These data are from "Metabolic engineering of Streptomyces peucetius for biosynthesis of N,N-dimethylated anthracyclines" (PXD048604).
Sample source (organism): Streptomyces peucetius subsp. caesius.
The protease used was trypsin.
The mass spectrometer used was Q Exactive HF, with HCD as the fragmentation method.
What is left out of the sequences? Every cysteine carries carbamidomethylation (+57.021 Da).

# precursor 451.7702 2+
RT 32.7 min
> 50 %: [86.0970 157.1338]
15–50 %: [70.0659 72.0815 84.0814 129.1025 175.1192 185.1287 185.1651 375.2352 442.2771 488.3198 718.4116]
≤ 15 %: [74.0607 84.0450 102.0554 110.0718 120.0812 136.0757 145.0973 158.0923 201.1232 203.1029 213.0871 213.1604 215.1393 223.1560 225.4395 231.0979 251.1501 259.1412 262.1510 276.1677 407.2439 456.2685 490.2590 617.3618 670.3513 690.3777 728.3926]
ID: ALTEIVTR (confidence 0.99)
Mods: none; Formula: C39H71N11O13; Calculated mass: 901.5233 Da; Mass error: +2.8 ppm; Matched intensity: 73%; Cleavages seen: 6 of 7; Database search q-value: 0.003; Stretches of unproven order: A1-L2
Annotated peaks: 175.1192 [y1], 276.1677 [y2], 375.2352 [y3], 488.3198 [y4], 617.3618 [y5], 718.4116 [y6], 185.1287 [b2], 158.0923 [y1-NH3], 259.1412 [y2-NH3], 407.2439 [y7-H2O^2], 157.1338 [a2], 185.1651 [internal IV-CO], 201.1232 [internal VT], 203.1029 [internal TE-CO], 213.0871 [internal TE-H2O], 213.1604 [internal IV], 215.1393 [internal LT], 231.0979 [internal TE], 72.0815 [imm V], 74.0607 [imm T], 84.0450 [imm E-H2O], 86.0970 [imm L/I], 102.0554 [imm E]